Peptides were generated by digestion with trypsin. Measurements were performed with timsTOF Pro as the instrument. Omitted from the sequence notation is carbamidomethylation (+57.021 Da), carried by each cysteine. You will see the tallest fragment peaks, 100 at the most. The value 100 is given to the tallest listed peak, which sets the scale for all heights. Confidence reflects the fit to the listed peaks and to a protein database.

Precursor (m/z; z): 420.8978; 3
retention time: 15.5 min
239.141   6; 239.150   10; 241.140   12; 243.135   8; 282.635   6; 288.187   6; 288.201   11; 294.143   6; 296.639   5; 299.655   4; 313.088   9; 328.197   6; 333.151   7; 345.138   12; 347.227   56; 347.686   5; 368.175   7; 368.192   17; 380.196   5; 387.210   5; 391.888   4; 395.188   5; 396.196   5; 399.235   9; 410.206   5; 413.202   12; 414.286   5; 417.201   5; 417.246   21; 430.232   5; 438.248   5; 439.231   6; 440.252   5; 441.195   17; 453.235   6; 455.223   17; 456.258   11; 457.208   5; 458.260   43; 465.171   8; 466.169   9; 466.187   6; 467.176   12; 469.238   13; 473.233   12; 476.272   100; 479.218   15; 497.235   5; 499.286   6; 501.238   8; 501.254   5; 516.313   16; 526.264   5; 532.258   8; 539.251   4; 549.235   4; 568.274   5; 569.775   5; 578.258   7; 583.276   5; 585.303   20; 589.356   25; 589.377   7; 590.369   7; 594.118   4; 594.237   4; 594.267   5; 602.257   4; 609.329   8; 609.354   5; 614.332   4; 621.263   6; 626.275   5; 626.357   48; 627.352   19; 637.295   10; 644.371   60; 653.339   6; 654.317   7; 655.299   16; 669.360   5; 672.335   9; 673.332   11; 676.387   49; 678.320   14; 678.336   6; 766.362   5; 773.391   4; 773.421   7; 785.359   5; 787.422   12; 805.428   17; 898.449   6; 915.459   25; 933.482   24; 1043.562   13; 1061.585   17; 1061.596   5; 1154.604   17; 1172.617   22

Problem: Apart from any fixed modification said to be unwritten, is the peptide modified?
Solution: No, nothing to report.

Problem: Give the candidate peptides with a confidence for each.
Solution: AQKQESIESLK
Confidence: 99%

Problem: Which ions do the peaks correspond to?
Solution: 347.227 y3, 476.272 y4, 589.356 y5, 676.387 y6, 805.428 y7, 933.482 y8, 1061.585 y9, 328.197 b3, 456.258 b4, 585.303 b5, 672.335 b6, 501.254 b9^2, 458.260 y4-H2O, 787.422 y7-H2O, 1043.562 y9-H2O, 1172.617 y10-NH3, 438.248 b4-H2O, 439.231 b4-NH3, 568.274 b5-NH3, 654.317 b6-H2O, 655.299 b6-NH3, 345.138 QES internal, 417.201 SIES internal, 473.233 KQES internal

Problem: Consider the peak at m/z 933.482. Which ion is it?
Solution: Ion y8 is the peak at m/z 933.482: the last 8 residues (QESIESLK), charge 1+.

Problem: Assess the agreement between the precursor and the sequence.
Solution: Computed m/z 420.8980, giving -0.4 ppm error.

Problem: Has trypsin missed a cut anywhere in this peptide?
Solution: missed=1; after K3.

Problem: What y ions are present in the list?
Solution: y3, y4, y5, y6, y7, y8 and y9.